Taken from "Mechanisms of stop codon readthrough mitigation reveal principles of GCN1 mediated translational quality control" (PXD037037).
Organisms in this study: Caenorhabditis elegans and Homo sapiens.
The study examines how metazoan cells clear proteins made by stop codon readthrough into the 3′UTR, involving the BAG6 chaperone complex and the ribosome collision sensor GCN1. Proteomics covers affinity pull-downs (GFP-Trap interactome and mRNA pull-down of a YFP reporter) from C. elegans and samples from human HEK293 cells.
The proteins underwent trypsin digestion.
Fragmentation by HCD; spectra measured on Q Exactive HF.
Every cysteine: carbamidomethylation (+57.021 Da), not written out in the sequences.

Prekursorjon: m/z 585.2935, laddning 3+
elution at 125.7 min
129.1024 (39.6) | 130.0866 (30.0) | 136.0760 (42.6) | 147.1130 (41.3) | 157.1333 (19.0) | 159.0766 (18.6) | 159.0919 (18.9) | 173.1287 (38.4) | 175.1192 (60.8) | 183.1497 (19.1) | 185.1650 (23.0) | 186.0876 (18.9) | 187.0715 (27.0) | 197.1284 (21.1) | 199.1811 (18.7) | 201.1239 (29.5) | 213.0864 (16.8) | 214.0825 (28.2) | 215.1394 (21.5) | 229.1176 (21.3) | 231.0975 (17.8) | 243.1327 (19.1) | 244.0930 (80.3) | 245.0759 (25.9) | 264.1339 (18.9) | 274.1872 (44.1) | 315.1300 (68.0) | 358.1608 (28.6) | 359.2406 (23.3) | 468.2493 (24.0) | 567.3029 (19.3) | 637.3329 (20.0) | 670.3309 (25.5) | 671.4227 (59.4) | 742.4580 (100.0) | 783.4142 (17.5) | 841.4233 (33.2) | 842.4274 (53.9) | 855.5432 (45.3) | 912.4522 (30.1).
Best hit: EELDEIIELSGHDVR, 90%
Chemical formula: C74H120N20O29
Mass error: +3.2 ppm
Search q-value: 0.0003
Source protein: Replication factor C subunit 1 (rfc-1, Q18841)
Protein positions: 497-511
Taxon: Caenorhabditis elegans
Neutral mass: 1752.859 Da
Order not fixed by the main ion series: E1-I7, S10-D13
Ion assignments: 175.1192 -> y1, 274.1872 -> y2, 670.3309 -> y6, 783.4142 -> y7, 912.4522 -> y8, 842.4274 -> b7, 231.0975 -> a2